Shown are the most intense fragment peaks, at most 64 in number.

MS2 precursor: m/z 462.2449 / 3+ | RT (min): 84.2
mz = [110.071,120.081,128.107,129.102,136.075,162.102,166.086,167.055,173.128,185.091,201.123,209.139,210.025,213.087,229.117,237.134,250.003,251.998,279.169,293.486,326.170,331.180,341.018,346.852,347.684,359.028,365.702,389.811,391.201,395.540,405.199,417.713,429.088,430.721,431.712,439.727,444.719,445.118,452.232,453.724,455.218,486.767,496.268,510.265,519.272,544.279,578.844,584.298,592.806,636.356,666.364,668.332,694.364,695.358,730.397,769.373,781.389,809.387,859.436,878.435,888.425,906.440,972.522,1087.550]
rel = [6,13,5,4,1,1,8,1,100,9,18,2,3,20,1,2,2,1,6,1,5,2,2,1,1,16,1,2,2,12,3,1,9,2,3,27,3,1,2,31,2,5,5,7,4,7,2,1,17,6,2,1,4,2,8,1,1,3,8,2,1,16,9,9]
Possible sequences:
* SLPDLEGRTHIF (99%)
Modified residues: none | Formula: C62H97N17O19 | Calculated mass: 1383.7147 Da | Error: -1.3 ppm | Cleavages seen: 7 of 11 | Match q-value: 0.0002 | Protein's organism: Homo sapiens | Neutral mass: 1383.713 Da | Order not fixed by the main ion series: S1-L2, G7-H10
Peak labels: y(1)+ (166.086); y(2)+ (279.169); y(6)+ (730.397); y(6)++ (365.702); y(7)+ (859.436); y(8)+ (972.522); y(8)++ (486.767); y(9)+ (1087.550); y(9)++ (544.279); y(10)++ (592.806); y(10)+++ (395.540); b(2)+ (201.123); a(2)+ (173.128); internal PD-CO (185.091); internal PD (213.087); internal DL (229.117); internal LPD (326.170); internal GRTH (452.232); internal PDLEGR (668.332); imm H (110.071); imm F (120.081)

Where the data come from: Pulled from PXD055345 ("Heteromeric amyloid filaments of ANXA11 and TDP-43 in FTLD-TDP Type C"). The sample was sourced from Homo sapiens. The sample: material: prefrontal cortex, sarkosyl-insoluble filament extract; clinical group: FTLD-TDP type C; extract: sarkosyl-insoluble, chymotrypsin digest; fraction: 4. The peptides result from digestion with chymotrypsin. Measured on Q Exactive Plus (HCD).